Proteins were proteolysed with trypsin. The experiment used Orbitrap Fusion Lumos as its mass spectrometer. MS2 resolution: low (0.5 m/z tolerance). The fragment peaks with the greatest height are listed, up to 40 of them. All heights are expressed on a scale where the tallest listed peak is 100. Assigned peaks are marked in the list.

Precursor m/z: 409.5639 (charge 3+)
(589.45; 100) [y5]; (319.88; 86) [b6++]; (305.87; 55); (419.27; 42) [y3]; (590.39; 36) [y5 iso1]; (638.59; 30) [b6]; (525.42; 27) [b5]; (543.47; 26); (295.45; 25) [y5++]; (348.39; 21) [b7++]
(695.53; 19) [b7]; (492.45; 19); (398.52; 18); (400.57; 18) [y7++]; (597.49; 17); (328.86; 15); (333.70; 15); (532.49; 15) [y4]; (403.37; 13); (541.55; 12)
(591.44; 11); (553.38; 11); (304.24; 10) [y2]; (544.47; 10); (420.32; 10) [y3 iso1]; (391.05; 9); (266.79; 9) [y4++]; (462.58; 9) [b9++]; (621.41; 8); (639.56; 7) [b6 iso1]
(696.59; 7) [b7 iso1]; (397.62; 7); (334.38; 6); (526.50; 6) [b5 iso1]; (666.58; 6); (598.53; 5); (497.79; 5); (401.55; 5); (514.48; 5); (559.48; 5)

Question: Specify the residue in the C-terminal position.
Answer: Arginine [R].

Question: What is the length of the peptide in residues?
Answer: Number of residues: 11.

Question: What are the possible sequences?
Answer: AKLDPLGLDER (prob. 99%)